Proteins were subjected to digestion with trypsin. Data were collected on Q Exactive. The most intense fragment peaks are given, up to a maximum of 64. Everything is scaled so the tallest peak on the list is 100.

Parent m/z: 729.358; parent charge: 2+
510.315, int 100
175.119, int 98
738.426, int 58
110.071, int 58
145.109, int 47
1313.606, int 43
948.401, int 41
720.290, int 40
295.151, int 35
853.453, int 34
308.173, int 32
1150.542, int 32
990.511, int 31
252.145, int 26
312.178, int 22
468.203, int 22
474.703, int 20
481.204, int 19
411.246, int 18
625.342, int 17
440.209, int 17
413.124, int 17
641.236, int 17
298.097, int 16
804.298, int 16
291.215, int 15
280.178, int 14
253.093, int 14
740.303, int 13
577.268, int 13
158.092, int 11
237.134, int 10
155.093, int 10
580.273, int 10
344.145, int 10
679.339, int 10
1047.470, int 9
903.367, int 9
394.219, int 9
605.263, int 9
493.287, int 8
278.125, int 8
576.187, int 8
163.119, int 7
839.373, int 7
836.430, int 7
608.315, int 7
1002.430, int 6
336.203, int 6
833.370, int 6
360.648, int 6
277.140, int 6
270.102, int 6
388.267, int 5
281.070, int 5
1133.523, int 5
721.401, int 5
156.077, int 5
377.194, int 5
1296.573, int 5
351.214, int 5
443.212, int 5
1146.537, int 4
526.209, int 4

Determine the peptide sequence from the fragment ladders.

Converting the precursor at m/z 729.358 (2+) to neutral mass gives 1456.701 Da.

y-ion series, C-terminus onward, starting at 19.018 (water plus a proton):
y1 175.119: +156.101 = R
y2 312.178: +137.059 = H
y3 411.246: +99.068 = V
y4 510.315: +99.069 = V
y5 625.342: +115.027 = D
y6 738.426: +113.084 = L/I
y7 853.453: +115.027 = D
y8 990.511: +137.058 = H
y9 1150.542: +160.031 = C(+57.02)
MH+ minus the last y ion: 307.17 = Y with the terminal +144.10

Here is the b series, read from the N-terminus and starting from a proton (1.007):
b1 308.173: +307.166 = Y with the terminal +144.10
b2 468.203: +160.030 = C(+57.02)
b3 605.263: +137.060 = H
b4 720.290: +115.027 = D
b5 833.370: +113.080 = L/I
b6 948.401: +115.031 = D
b7 1047.470: +99.069 = V
b8 1146.537: +99.067 = V
From the final b ion to the whole peptide (MH+ minus water): 293.16 = tentatively H + R, order unknown

With a calculated mass of 1456.700 Da, [iTRAQ4plex]-YC[Carbamidomethyl]HDLDVVHR is the matched peptide. Caveat: nothing in these steps tells L from I.

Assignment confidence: 0.99
Fragment ions: 110.071 immonium H, 145.109 whole tag, 158.092 y1-NH3, 175.119 y1, 237.134 internal-VH, 253.093 internal-HD, 270.102 internal-C[Carbamidomethyl]H-CO, 280.178 a1, 295.151 y2-NH3, 298.097 internal-C[Carbamidomethyl]H, 308.173 b1, 312.178 y2, 336.203 internal-VVH, 344.145 internal-DLD, 394.219 y3-NH3, 411.246 y3, 413.124 internal-C[Carbamidomethyl]HD, 440.209 a2, 443.212 internal-DLDV, 468.203 b2, 474.703 b6^2, 481.204 internal-HDLD, 493.287 y4-NH3, 510.315 y4, 526.209 internal-C[Carbamidomethyl]HDL, 577.268 a3, 605.263 b3, 608.315 y5-NH3, 625.342 y5, 720.290 b4, 721.401 y6-NH3, 738.426 y6, 833.370 b5, 836.430 y7-NH3, 853.453 y7, 948.401 b6, 990.511 y8, 1047.470 b7, 1133.523 y9-NH3, 1146.537 b8, 1150.542 y9